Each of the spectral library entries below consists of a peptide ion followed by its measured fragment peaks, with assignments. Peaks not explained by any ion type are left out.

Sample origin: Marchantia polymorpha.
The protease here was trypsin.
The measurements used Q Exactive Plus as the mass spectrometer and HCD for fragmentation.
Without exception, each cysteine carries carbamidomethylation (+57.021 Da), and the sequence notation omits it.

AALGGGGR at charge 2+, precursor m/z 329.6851
* 112.0872(2%) (imm R-NH3)
* 115.0867(27%) (a2+)
* 143.0814(22%) (b2+)
* 143.1179(2%) (internal-LG-CO)
* 157.1335(7%) (internal-AL-CO)
* 158.0921(3%) (y1-NH3+)
* 171.1128(5%) (internal-LG)
* 175.1188(6%) (y1+)
* 185.1277(3%) (internal-AL)
* 215.1138(2%) (y2-NH3+)
* 229.0920(2%) (internal-GGGG)
* 242.1493(1%) (internal-ALG)
* 256.1649(2%) (b3+)
* 258.6478(8%) (y6++)
* 272.1350(1%) (y3-NH3+)
* 289.1610(2%) (y3+)
* 346.1828(18%) (y4+)
* 386.1763(5%) (y5-NH3+)
* 403.2042(100%) (y5+)
* 499.2639(1%) (y6-NH3+)
* 516.2885(39%) (y6+)
* 587.3266(4%) (y7+)
Chance of being right: 0.99

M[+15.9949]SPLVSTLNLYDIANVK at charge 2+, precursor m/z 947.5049
* 130.0861(4%) (y1-NH3+)
* 147.1121(9%) (y1+)
* 183.1486(31%) (internal-PL-CO)
* 207.0789(22%) (a2+)
* 211.1433(55%) (internal-PL)
* 229.1172(4%) (internal-DI)
* 235.0738(36%) (b2+)
* 246.1801(7%) (y2+)
* 268.1276(5%) (b3-CH4SO+)
* 280.1653(7%) (internal-SPL-H2O)
* 298.1742(8%) (internal-SPL)
* 310.2112(28%) (internal-PLV)
* 314.1166(5%) (b3-H2O+)
* 332.1262(13%) (b3+)
* 360.2233(13%) (y3+)
* 381.2129(6%) (b4-CH4SO+)
* 397.2431(13%) (internal-SPLV)
* 417.2153(25%) (a4+)
* 427.1983(7%) (b4-H2O+)
* 431.2596(26%) (y4+)
* 445.2096(53%) (b4+)
* 480.2808(12%) (b5-CH4SO+)
* 516.2837(17%) (a5+)
* 526.2676(18%) (b5-H2O+)
* 544.2758(27%) (b5+)
* 544.3452(17%) (y5+)
* 613.2984(6%) (b6-H2O+)
* 631.3109(5%) (b6+)
* 659.3713(17%) (y6+)
* 821.9589(6%) (y15-NH3++)
* 822.4337(27%) (y7+)
* 830.4669(23%) (y15++)
* 935.5170(13%) (y8+)
* 1049.5580(38%) (y9+)
* 1162.6395(19%) (y10+)
* 1263.6890(26%) (y11+)
* 1333.6875(7%) (y12-NH3+)
* 1350.7220(100%) (y12+)
* 1449.7893(32%) (y13+)
* 1659.9379(13%) (y15+)
Chance of being right: 0.99